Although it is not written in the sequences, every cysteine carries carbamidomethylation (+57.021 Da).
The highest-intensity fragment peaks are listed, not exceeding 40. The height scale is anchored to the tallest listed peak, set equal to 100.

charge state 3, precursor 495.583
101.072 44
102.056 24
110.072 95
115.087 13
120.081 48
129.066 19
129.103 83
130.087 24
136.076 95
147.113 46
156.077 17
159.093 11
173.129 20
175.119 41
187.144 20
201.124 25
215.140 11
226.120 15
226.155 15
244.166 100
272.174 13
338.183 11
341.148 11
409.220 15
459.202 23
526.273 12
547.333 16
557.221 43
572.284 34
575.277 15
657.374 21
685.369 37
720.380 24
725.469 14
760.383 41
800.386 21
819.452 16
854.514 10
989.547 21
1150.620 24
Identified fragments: y1 = 147.11 | y2 = 244.17 | y5 = 575.28 | y7 = 800.39 | b4 = 459.20 | b5 = 572.28 | b6 = 685.37 | y1-H2O = 129.10 | y1-NH3 = 130.09 | y2-H2O = 226.16 | a6 = 657.37 | int(PQ) = 226.12 | int(SHL) = 338.18 | int(PQD) = 341.15 | int(ASHL) = 409.22 | int(PQDTD) = 557.22 | imm Q = 101.07 | imm H = 110.07 | imm Y = 136.08
Rank 1: YASHLLPQDTDPK, firm
PTMs: none; Chemical formula: C66H101N17O22; Calculated monoisotopic mass: 1483.7307 Da; Intensity explained: 63%; Precursor neutral mass: 1483.727 Da; Order taken from the database: Y1-H4, P7-Q8, D9-D11

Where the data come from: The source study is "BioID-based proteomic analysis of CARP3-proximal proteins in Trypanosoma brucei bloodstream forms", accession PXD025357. Sampled organism(s): Trypanosoma brucei. Protease for the digest: trypsin. Tandem mass spectra were obtained on Q Exactive. Charge deconvolution was applied to those fragments whose charge was readable.